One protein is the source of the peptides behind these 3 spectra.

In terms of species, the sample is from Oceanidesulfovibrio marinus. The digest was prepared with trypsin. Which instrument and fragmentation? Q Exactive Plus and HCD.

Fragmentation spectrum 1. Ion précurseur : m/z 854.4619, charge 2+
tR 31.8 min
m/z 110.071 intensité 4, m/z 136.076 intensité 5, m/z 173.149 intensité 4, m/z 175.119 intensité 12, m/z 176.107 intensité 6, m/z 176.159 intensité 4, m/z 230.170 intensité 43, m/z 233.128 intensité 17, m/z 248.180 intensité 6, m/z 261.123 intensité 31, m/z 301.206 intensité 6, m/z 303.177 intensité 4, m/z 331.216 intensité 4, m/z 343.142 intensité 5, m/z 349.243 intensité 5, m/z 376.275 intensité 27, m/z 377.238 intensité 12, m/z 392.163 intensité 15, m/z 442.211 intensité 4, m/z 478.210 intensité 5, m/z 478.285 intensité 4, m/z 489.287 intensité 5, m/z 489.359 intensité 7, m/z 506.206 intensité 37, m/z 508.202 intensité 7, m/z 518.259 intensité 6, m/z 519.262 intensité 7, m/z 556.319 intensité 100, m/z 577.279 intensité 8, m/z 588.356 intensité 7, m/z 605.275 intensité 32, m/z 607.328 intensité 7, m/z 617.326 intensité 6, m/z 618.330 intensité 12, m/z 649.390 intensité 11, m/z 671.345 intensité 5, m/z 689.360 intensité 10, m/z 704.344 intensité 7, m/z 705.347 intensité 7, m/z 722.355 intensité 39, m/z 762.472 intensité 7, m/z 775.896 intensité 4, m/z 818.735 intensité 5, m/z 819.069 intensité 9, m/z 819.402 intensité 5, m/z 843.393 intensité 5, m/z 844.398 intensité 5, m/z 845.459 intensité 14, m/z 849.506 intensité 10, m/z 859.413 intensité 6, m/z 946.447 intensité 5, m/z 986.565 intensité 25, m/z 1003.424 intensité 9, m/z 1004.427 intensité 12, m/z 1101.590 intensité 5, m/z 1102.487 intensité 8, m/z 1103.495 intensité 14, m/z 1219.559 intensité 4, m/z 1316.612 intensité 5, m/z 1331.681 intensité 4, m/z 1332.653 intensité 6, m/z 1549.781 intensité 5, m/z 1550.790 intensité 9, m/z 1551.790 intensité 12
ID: [+229.1629]-FTEDHSLC[+57.0215]IK[+229.1629] (almost certain, 99%)
Peak assignments: 376.28 y1, 489.36 y2, 649.39 y3, 762.47 y4, 849.51 y5, 986.57 y6, 1101.59 y7, 1331.68 y9, 377.24 b1, 478.29 b2, 607.33 b3, 722.36 b4, 859.41 b5, 946.45 b6, 1219.56 b8, 1332.65 b9, 704.34 b4-H2O, 349.24 a1, 845.46 parent-H2O²⁺, 110.07 imm. H, 230.17 whole tag

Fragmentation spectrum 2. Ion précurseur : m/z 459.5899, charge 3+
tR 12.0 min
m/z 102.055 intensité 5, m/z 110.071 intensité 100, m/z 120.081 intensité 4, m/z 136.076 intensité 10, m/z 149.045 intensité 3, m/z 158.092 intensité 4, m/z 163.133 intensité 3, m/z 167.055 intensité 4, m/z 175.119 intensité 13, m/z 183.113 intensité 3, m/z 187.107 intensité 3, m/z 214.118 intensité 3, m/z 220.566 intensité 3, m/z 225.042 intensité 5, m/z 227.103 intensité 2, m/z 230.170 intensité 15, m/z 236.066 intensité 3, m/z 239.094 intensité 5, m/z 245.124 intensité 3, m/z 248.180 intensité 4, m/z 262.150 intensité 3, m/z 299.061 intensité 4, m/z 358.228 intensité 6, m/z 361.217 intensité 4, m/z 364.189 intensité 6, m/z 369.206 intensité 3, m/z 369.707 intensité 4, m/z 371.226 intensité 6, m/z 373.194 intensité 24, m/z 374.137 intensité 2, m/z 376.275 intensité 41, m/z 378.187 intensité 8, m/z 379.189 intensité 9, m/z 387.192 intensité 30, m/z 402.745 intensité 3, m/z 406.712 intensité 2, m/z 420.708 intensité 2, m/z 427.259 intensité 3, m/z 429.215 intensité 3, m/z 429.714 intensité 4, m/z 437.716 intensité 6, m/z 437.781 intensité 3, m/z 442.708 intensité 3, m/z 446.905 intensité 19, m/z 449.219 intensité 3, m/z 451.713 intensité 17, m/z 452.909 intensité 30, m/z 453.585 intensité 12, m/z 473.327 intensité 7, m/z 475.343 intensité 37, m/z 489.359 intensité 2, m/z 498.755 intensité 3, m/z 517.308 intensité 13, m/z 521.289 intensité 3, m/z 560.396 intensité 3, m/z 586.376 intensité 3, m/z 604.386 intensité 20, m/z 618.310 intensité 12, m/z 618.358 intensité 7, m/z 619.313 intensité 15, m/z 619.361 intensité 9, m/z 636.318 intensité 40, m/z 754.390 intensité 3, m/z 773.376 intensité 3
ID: [+229.1629]-QYDHEVK[+229.1629] (almost certain, 99%)
Peak assignments: 376.28 y1, 475.34 y2, 604.39 y3, 371.23 y4²⁺, 358.23 b1, 521.29 b2, 636.32 b3, 773.38 b4, 387.19 b4²⁺, 451.71 b5²⁺, 586.38 y3-H2O, 618.31 b3-H2O, 378.19 b4-H2O²⁺, 442.71 b5-H2O²⁺, 453.59 parent-H2O³⁺, 102.06 imm. E, 110.07 imm. H, 136.08 imm. Y, 230.17 whole tag

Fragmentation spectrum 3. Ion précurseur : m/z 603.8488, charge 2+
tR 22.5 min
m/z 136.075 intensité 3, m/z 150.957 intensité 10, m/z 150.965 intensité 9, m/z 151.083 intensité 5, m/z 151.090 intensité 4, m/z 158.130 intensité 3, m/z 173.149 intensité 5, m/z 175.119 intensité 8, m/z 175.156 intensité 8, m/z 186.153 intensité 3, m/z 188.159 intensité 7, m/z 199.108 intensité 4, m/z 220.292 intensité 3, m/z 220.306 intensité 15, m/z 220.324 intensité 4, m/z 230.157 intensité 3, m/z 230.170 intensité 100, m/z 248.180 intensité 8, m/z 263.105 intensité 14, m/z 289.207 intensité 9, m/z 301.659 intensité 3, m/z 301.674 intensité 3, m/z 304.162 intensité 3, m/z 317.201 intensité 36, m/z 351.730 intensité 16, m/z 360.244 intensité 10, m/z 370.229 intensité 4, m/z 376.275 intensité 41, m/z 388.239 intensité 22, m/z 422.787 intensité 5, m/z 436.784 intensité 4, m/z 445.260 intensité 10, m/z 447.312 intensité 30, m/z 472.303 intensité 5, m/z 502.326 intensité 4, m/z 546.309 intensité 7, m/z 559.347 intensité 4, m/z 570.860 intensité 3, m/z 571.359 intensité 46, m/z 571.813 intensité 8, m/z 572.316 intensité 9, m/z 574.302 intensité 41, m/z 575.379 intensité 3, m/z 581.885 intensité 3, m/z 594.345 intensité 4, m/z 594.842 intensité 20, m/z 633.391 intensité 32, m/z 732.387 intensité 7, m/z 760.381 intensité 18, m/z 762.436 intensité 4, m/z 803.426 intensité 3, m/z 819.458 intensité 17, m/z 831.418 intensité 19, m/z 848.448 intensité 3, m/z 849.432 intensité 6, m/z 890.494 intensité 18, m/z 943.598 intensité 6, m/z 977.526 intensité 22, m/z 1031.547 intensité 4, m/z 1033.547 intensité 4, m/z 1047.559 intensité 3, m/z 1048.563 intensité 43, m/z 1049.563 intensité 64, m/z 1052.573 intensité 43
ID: [+229.1629]-SAGEWAK[+229.1629] (almost certain, 99%)
Peak assignments: 376.28 y1, 447.31 y2, 633.39 y3, 762.44 y4, 819.46 y5, 890.49 y6, 317.20 b1, 388.24 b2, 445.26 b3, 574.30 b4, 760.38 b5, 831.42 b6, 370.23 b2-H2O, 289.21 a1, 360.24 a2, 546.31 a4, 732.39 a5, 803.43 a6, 594.84 parent-H2O²⁺, 230.17 whole tag

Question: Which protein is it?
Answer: Phosphoribosylformylglycinamidine synthase subunit PurL (purL, A0ABX6NF98).

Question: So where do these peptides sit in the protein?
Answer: SAGEWAK (155-161), FTEDHSLCIK (310-319), QYDHEVK (661-667).

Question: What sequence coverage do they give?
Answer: In residues: 24 of 1000, or 2%.